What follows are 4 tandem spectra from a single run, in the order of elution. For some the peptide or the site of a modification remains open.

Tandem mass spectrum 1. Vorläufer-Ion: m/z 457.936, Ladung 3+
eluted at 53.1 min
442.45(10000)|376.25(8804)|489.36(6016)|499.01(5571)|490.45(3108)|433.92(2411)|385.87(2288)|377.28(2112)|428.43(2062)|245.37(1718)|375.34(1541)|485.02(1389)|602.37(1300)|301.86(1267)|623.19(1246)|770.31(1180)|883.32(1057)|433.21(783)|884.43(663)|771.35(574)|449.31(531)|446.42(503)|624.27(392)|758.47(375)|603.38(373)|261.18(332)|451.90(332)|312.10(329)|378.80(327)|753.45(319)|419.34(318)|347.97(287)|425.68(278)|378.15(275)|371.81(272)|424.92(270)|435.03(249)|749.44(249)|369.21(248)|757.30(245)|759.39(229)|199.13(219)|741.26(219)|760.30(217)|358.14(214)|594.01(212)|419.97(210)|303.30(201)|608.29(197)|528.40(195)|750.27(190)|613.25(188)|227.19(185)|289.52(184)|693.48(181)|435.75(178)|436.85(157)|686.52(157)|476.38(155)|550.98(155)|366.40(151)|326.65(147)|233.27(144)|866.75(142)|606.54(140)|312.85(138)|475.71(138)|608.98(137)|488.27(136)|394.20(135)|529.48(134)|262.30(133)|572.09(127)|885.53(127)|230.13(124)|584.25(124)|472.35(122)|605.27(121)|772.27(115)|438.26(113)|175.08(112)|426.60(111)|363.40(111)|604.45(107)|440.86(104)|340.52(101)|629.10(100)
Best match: QGHNSVFLIK[TMT6plex]
Estimated probability: 99%
Mods: a TMT 6/10/11-plex tag on K10
Elemental formula: C60[13C]4H103N16[15N]O16
Backbone bonds with an ion: 6 of 9
Measured neutral mass: 1370.786 Da
Ions assigned:
m/z 376.25: y1+
m/z 489.36: y2+
m/z 245.37: y2++
m/z 602.37: y3+
m/z 301.86: y3++
m/z 749.44: y4+
m/z 375.34: y4++
m/z 424.92: y5++
m/z 594.01: y8++
m/z 623.19: b6+
m/z 312.10: b6++
m/z 770.31: b7+
m/z 385.87: b7++
m/z 883.32: b8+
m/z 442.45: b8++
m/z 499.01: b9++
m/z 377.28: y1+ isotope
m/z 603.38: y3+ isotope
m/z 624.27: b6+ isotope
m/z 771.35: b7+ isotope
m/z 884.43: b8+ isotope

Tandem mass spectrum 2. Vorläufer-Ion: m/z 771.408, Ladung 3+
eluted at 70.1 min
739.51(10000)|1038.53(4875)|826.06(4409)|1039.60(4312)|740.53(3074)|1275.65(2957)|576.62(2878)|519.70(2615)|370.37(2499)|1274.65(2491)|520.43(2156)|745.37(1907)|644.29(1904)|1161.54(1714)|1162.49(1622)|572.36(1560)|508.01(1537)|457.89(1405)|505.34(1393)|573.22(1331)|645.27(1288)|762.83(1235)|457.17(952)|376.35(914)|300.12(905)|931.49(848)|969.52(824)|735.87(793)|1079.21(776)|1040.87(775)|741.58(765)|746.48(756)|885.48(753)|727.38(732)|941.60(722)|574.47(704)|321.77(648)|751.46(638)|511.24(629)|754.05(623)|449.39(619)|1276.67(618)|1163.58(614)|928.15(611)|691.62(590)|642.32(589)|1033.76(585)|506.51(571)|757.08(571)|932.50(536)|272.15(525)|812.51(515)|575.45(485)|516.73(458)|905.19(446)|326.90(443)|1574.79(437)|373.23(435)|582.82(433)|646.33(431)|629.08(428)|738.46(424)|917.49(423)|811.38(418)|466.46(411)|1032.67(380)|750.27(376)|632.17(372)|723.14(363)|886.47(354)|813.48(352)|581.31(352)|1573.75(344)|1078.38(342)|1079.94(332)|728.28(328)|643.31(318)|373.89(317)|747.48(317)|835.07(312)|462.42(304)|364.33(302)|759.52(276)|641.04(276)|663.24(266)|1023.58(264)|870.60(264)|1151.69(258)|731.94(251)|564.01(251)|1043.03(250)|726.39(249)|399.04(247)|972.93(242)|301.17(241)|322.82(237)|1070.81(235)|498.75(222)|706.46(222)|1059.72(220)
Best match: [TMT6plex]-SGAQATWTELPW[Oxidation]PHEK[TMT6plex]
Estimated probability: 70%
Measured neutral mass: 2311.202 Da
Ions assigned:
m/z 376.35: y1+
m/z 505.34: y2+
m/z 642.32: y3+
m/z 739.51: y4+
m/z 370.37: y4++
m/z 941.60: y5+
m/z 1038.53: y6+
m/z 519.70: y6++
m/z 1151.69: y7+
m/z 576.62: y7++
m/z 835.07: y11++
m/z 870.60: y12++
m/z 644.29: b5+
m/z 745.37: b6+
m/z 931.49: b7+
m/z 516.73: b8++
m/z 1161.54: b9+
m/z 1274.65: b10+
m/z 1573.75: b12+
m/z 826.06: y11-H2O++
m/z 727.38: b6-H2O+
m/z 508.01: b8-H2O++
m/z 572.36: b9-H2O++
m/z 506.51: y2+ isotope
m/z 643.31: y3+ isotope
m/z 728.28: b6-H2O+ isotope
m/z 740.53: y4+ isotope
m/z 746.48: b6+ isotope
m/z 932.50: b7+ isotope

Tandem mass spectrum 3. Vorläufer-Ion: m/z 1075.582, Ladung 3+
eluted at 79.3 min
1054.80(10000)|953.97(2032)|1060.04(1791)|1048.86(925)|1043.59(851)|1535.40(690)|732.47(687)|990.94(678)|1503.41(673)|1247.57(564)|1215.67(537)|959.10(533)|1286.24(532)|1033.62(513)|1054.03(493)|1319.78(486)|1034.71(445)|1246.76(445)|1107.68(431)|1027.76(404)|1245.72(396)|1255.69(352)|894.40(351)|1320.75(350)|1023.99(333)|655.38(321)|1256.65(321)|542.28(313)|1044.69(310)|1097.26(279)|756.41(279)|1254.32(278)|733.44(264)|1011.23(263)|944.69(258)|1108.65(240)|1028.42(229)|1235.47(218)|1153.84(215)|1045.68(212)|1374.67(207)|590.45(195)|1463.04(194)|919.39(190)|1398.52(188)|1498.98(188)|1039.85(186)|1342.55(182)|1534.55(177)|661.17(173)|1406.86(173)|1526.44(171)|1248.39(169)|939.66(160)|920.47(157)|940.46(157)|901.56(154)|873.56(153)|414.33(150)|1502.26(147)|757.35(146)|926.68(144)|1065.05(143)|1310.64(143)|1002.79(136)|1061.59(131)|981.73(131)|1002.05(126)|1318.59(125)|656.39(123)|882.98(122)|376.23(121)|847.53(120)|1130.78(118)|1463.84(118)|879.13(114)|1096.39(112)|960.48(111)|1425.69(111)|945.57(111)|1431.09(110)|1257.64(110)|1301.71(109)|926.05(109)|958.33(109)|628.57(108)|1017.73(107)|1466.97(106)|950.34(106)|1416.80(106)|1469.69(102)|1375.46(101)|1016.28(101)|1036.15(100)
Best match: [TMT6plex]-AIQLTYNPDESSK[TMT6plex]PN[Deamidated]M[Oxidation]IDAATLK[TMT6plex]
Estimated probability: 95%
Mods: a TMT 6/10/11-plex tag on the N-terminus, a TMT 6/10/11-plex tag on K13, deamidation on N15, oxidation on M16 and a TMT 6/10/11-plex tag on K23
Elemental formula: C133[13C]12H237N30[15N]3O46S
Backbone bonds with an ion: 10 of 22
Measured neutral mass: 3223.724 Da
Ions assigned:
m/z 732.47: y5+
m/z 1107.68: y8+
m/z 1319.78: y10+
m/z 1153.84: y17++
m/z 1235.47: y18++
m/z 542.28: b3+
m/z 655.38: b4+
m/z 756.41: b5+
m/z 1033.62: b7+
m/z 1245.72: b9+
m/z 1374.67: b10+
m/z 953.97: b13++
m/z 1060.04: b15++
m/z 944.69: b13-H2O++
m/z 656.39: b4+ isotope
m/z 733.44: y5+ isotope
m/z 757.35: b5+ isotope
m/z 1108.65: y8+ isotope
m/z 1320.75: y10+ isotope

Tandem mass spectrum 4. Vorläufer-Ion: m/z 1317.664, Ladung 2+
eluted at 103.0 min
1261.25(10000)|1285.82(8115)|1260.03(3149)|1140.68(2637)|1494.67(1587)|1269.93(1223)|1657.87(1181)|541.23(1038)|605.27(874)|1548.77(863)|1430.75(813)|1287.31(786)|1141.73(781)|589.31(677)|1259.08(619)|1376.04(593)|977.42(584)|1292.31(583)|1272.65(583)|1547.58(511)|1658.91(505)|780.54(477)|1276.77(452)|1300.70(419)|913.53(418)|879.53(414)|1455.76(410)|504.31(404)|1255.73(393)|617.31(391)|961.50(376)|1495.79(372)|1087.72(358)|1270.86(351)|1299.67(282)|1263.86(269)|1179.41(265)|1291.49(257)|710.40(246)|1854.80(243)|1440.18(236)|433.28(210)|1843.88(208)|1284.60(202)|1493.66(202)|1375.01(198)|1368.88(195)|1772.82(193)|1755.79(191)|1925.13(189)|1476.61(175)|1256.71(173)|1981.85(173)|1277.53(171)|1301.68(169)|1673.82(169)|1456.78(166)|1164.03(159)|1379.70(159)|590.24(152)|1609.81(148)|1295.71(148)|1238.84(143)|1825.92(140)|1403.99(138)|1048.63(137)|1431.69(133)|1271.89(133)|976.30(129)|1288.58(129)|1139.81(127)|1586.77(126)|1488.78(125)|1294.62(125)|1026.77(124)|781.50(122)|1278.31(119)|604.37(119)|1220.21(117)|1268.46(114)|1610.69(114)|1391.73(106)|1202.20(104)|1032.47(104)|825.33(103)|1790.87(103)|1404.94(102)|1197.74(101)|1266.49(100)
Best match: [TMT6plex]-IM[Oxidation]N[Deamidated]GEADAMSLDGGFVYIAGK[TMT6plex]
Estimated probability: 95%
Mods: a TMT 6/10/11-plex tag on the N-terminus, oxidation on M2, deamidation on N3 and a TMT 6/10/11-plex tag on K21
Elemental formula: C110[13C]8H186N24[15N]2O37S2
Backbone bonds with an ion: 11 of 20
Measured neutral mass: 2633.313 Da
Ions assigned:
m/z 433.28: y2+
m/z 504.31: y3+
m/z 617.31: y4+
m/z 780.54: y5+
m/z 879.53: y6+
m/z 1140.68: y9+
m/z 1255.73: y10+
m/z 1455.76: y12+
m/z 1657.87: y14+
m/z 1843.88: y16+
m/z 605.27: b3+
m/z 977.42: b7+
m/z 1179.41: b9+
m/z 1494.67: b12+
m/z 1854.80: b16+
m/z 913.53: y16-H2O++
m/z 781.50: y5+ isotope
m/z 1141.73: y9+ isotope
m/z 1256.71: y10+ isotope
m/z 1456.78: y12+ isotope
m/z 1495.79: b12+ isotope
m/z 1658.91: y14+ isotope

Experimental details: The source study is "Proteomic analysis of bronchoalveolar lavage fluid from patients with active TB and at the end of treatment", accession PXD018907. The sample was sourced from Homo sapiens. Recorded for this sample: material: bronchoalveolar lavage fluid supernatant; mixed groups: active TB pretreatment and end of treatment in one TMT set; extract: albumin and IgG depleted, C18 StageTip fractionated peptides; fraction: fraction 6. Enzymatic digestion was performed using trypsin. Instrument used: Orbitrap Fusion Lumos. Fragmentation used: CID. Fragments were measured at unit resolution, so match them within 0.5 m/z.